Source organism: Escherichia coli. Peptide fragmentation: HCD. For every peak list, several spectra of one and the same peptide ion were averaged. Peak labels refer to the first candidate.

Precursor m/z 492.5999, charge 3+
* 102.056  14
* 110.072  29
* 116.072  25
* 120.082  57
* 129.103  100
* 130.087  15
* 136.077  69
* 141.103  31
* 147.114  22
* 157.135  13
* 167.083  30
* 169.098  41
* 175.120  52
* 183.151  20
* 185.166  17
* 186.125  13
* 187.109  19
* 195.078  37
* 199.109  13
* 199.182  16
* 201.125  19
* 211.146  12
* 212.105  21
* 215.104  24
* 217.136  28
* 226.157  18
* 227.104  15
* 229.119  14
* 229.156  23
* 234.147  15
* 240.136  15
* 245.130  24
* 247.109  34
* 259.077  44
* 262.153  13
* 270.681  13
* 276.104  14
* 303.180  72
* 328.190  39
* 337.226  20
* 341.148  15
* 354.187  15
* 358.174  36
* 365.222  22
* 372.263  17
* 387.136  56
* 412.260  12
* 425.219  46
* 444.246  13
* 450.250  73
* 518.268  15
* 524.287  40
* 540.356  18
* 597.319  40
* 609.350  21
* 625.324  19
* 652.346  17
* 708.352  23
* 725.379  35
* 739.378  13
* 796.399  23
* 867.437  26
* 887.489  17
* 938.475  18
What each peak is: 175.120 [y1 +R] | 262.153 [y2 +S] | 425.219 [y3 +Y] | 524.287 [y4 +V] | 652.346 [y5 +Q] | 739.378 [y6 +S] | 796.399 [y7 +G] | 867.437 [y8 +A] | 938.475 [y9 +A] | 518.268 [y10²⁺ +P] | 215.104 [b2 +VD] | 328.190 [b3 +L] | 187.109 [a2] | 240.136 [internal PAA] | 136.077 [imm Y]
Candidates:
1) VDLLPAAGSQVYSR	secure, 99%
Modified residues: none; Formula: C65H106N18O21; Calculated monoisotopic mass: 1474.7780 Da; Explained intensity: 25%